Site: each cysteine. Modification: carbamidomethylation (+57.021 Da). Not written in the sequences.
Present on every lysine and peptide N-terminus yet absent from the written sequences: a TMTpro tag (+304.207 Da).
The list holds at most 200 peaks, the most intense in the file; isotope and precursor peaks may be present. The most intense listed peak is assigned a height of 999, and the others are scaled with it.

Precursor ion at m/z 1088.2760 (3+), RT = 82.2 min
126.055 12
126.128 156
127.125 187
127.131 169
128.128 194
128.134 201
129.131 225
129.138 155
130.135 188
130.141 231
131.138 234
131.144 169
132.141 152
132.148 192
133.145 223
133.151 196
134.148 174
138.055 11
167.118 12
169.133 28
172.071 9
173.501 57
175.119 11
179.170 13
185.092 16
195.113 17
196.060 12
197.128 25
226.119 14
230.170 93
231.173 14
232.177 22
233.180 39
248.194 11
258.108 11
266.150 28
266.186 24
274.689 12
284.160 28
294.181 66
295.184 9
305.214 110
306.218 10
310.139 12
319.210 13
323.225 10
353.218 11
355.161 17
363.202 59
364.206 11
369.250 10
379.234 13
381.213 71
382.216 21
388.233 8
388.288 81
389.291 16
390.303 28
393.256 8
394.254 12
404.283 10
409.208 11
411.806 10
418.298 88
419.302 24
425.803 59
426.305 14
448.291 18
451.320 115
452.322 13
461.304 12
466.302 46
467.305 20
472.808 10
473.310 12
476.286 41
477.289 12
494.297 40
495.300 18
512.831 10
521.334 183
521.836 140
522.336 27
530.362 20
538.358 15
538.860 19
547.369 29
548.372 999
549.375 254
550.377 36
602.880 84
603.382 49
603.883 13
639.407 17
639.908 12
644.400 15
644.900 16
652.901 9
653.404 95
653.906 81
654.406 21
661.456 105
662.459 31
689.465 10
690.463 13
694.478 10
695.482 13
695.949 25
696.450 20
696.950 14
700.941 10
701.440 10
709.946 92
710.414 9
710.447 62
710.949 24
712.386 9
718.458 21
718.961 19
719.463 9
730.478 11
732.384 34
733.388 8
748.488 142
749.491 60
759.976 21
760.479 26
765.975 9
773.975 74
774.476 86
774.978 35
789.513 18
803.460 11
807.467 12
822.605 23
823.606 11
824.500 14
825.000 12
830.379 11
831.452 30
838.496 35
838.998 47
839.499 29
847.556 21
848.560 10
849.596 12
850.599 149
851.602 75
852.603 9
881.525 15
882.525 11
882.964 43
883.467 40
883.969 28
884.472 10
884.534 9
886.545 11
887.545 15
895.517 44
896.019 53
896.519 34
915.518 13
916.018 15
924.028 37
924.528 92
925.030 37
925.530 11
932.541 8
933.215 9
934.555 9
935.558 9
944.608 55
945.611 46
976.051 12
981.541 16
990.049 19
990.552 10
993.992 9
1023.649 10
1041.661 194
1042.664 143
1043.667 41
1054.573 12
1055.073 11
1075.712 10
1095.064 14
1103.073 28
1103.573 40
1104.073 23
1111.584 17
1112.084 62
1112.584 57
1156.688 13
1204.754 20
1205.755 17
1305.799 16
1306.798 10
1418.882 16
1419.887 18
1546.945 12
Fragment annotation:
| m/z | ion |
|---|---|
| 451.320 | y1 |
| 548.372 | y2 |
| 274.689 | y2(2+) |
| 661.456 | y3 |
| 748.488 | y4 |
| 847.556 | y5 |
| 944.608 | y6 |
| 472.808 | y6(2+) |
| 1041.661 | y7 |
| 521.334 | y7(2+) |
| 1156.688 | y8 |
| 418.298 | b1 |
| 850.599 | b2 |
| 425.803 | b2(2+) |
| 1075.712 | b4 |
| 538.358 | b4(2+) |
| 1204.754 | b5 |
| 602.880 | b5(2+) |
| 1305.799 | b6 |
| 653.404 | b6(2+) |
| 1418.882 | b7 |
| 709.946 | b7(2+) |
| 1546.945 | b8 |
| 773.975 | b8(2+) |
| 838.496 | b9(2+) |
| 895.517 | b10(2+) |
| 924.028 | b11(2+) |
| 1111.584 | b14(2+) |
| 530.362 | y2-18 |
| 730.478 | y4-18 |
| 1023.649 | y7-18 |
| 644.400 | b6-18(2+) |
| 700.941 | b7-18(2+) |
| 915.518 | b11-17(2+) |
| 1103.073 | b14-17(2+) |
| 390.303 | a1 |
| 822.605 | a2 |
| 167.118 | internal-PP-28 |
| 169.133 | internal-PV-28 |
| 172.071 | internal-NG |
| 195.113 | internal-PP |
| 197.128 | internal-PV |
| 226.119 | internal-PQ |
| 258.108 | internal-QE |
| 266.150 | internal-PVS-18 |
| 284.160 | internal-PVS |
| 294.181 | internal-PPV |
| 310.139 | internal-DPP |
| 355.161 | internal-PQE |
| 381.213 | internal-PPVS |
| 409.208 | internal-DPPV |
| 494.297 | internal-PPVSL |
| 305.214 | cleaved tag |
| 126.128 | reporter |
| 127.125 | reporter |
| 127.131 | reporter |
| 128.128 | reporter |
| 128.134 | reporter |
| 129.131 | reporter |
| 129.138 | reporter |
| 130.135 | reporter |
| 130.141 | reporter |
| 131.138 | reporter |
| 131.144 | reporter |
| 132.141 | reporter |
| 132.148 | reporter |
| 133.145 | reporter |
| 133.151 | reporter |
| 134.148 | reporter |
| 295.184 | internal-PPV M+1 |
| 306.218 | cleaved tag M+1 |
| 382.216 | internal-PPVS M+1 |
| 419.302 | b1 M+1 |
| 426.305 | b2(2+) M+1 |
| 452.322 | y1 M+1 |
| 495.300 | internal-PPVSL M+1 |
| 521.836 | y7(2+) M+1 |
| 522.336 | y7(2+) M+2 |
| 538.860 | b4(2+) M+1 |
| 549.375 | y2 M+1 |
| 550.377 | y2 M+2 |
| 603.382 | b5(2+) M+1 |
| 603.883 | b5(2+) M+2 |
| 644.900 | b6-18(2+) M+1 |
| 653.906 | b6(2+) M+1 |
| 654.406 | b6(2+) M+2 |
| 662.459 | y3 M+1 |
| 701.440 | b7-18(2+) M+1 |
| 710.447 | b7(2+) M+1 |
| 710.949 | b7(2+) M+2 |
| 749.491 | y4 M+1 |
| 774.476 | b8(2+) M+1 |
| 774.978 | b8(2+) M+2 |
| 823.606 | a2 M+1 |
| 838.998 | b9(2+) M+1 |
| 839.499 | b9(2+) M+2 |
| 848.560 | y5 M+1 |
| 851.602 | b2 M+1 |
| 852.603 | b2 M+2 |
| 896.019 | b10(2+) M+1 |
| 896.519 | b10(2+) M+2 |
| 916.018 | b11-17(2+) M+1 |
| 945.611 | y6 M+1 |
| 1042.664 | y7 M+1 |
| 1043.667 | y7 M+2 |
| 1103.573 | b14-17(2+) M+1 |
| 1104.073 | b14-17(2+) M+2 |
| 1205.755 | b5 M+1 |
| 1306.798 | b6 M+1 |
| 1419.887 | b7 M+1 |
Ranked matches: {"LKPQETLQENGMEDPPVSLPK": "99%"}
Modified residues: only the fixed ones
Chemical formula: C126[13C]21H243N29[15N]6O44S
Monoisotopic mass: 3261.8101 Da
Bonds covered: 18 of 20
Residues whose order the peaks leave open: P3-Q4, M12-E13

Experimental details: Sample organism: Rattus norvegicus. Conditions of this sample: material: whole brain. The digest was prepared with trypsin. Mass spectrometer Orbitrap Fusion, fragmentation HCD.